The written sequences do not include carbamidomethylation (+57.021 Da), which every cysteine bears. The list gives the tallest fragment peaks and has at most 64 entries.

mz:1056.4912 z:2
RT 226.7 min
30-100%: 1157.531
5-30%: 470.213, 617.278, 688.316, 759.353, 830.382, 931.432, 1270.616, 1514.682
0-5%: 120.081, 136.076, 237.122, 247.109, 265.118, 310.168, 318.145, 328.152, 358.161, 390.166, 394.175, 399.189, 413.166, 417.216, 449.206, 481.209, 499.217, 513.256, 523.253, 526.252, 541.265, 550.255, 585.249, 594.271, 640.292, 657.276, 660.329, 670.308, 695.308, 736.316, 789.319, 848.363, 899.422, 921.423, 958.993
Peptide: YTFSVDELPETAAAFCYK (secure)
Mods: only the fixed ones
Molecular formula: C97H138N20O31S
Precursor error: +5.7 ppm
Explained intensity: 86%
Bond coverage: 11 of 17
Species: Toxoplasma gondii
Observed mass: 2110.968 Da
Fragment ions: 470.21 [y3], 617.28 [y4], 688.32 [y5], 759.35 [y6], 830.38 [y7], 931.43 [y8], 1157.53 [y10], 1270.62 [y11], 1514.68 [y13], 265.12 [b2], 499.22 [b4], 247.11 [b2-H2O], 394.18 [b3-H2O], 481.21 [b4-H2O], 695.31 [b6-H2O], 237.12 [a2], 328.15 [int(PET)], 358.16 [int(DEL)], 399.19 [int(PETA)], 449.21 [int(FSVD)], 541.27 [int(PETAAA)], 120.08 [imm(F)], 136.08 [imm(Y)]

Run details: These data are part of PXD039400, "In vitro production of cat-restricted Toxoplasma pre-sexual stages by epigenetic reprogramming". The study covers Homo sapiens and Toxoplasma gondii RH. The sample: strain: RH AP2XII-1 mAID / AP2XI-2 mAID; material: infected human foreskin fibroblast cells; genotype: AP2XII-1 and AP2XI-2 conditional double knockdown (auxin-inducible degron); treatment: indole-3-acetic acid (AP2 depletion); time: 48 h; medium: DMEM with 10% fetal bovine serum. Enzymatic digestion was performed using trypsin. For these measurements the instrument was Q Exactive HF.